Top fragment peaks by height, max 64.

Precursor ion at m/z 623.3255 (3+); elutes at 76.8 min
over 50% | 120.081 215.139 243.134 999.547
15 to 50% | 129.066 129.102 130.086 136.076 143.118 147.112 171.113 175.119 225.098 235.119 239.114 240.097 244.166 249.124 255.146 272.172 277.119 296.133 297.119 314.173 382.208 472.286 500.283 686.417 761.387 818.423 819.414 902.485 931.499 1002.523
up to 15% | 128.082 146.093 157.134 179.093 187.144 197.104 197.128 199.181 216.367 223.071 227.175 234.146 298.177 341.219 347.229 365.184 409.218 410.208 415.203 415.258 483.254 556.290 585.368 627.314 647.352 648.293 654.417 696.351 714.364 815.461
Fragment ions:
y1 +R 175.119
y2 +P 272.172
y4 +SL 472.286
y5 +L 585.368
y6 +T 686.417
y7 +E 815.461
y8 +S 902.485
y9 +P 999.547
y9++ 500.283
y2-NH3 255.146
b2-H2O 239.114
b2-NH3 240.097
b3-H2O 296.133
b3-NH3 297.119
b4-H2O 409.218
b4-NH3 410.208
b5-H2O 556.290
b7-H2O 714.364
internal-SLP 298.177
internal-TLSL 415.258
imm. F 120.081
Possible sequences: {"QQGIFASHPSETLSLPR": "99%"}
Precursor mass error: -2.2 ppm | Bond coverage: 8 of 16 | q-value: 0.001 | From protein: 2-succinyl-5-enolpyruvyl-6-hydroxy-3-cyclohexene-1-carboxylate synthase (menD, B4EZ42) | Precursor neutral mass: 1866.955 Da | Order not shown by the fragments: Q1-H8, S14-L15

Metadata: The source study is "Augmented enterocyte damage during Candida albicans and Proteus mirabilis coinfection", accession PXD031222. The study covers Candida albicans and Proteus mirabilis HI4320. Experimental condition: strain: HI4320; medium: KBM cell culture medium; treatment: none (unconditioned medium); time: 5 h. Digested with trypsin. Acquired on Q Exactive HF.